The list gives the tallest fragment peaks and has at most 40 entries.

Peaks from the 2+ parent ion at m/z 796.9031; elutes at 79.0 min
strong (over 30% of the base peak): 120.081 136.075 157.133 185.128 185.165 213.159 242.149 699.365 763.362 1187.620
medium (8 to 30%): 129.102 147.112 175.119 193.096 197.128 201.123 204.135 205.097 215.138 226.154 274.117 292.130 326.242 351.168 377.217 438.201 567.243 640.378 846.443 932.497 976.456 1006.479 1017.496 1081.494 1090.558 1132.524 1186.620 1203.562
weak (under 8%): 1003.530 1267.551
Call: LVIADGNFPVESM[Oxidation]GK
Conf.: very strong
Competing matches: nothing close
Elemental formula: C70H113N17O23S | Theoretical neutral mass: 1591.7916 Da | Precursor mass error: +0.0 ppm | Explained intensity: 62% | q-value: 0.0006 | Order not fixed by the main ion series: L1-V2, A4-D5, G6-F8, P9-V10
Labelled peaks:
| m/z | ion |
|---|---|
| 213.159 | b2 |
| 185.165 | a2 |
| 763.362 | y7 |
| 120.081 | immonium F |
| 699.365 | y7-CH4SO |
| 157.133 | int IA-CO |
| 185.128 | int IA |
| 129.102 | y1-H2O |
| 438.201 | y4 |
| 1203.562 | y12-CH4SO |
| 567.243 | y5 |
| 326.242 | b3 |
| 197.128 | int PV |
| 1132.524 | y11-CH4SO |
| 147.112 | y1 |
| 1081.494 | y10 |
| 204.135 | y2 |
| 351.168 | y3 |
| 1017.496 | y10-CH4SO |
| 846.443 | y8-CH4SO |
| 1267.551 | y12 |

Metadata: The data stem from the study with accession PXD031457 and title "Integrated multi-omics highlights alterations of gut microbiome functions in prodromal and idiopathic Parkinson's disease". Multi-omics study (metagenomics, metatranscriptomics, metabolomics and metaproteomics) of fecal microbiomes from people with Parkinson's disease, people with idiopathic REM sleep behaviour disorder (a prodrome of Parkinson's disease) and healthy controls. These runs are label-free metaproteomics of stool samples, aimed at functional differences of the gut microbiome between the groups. Conditions of this sample: organism: human gut metagenome; material: feces. Digest: trypsin. The mass spectrometer used for acquisition was Q Exactive HF.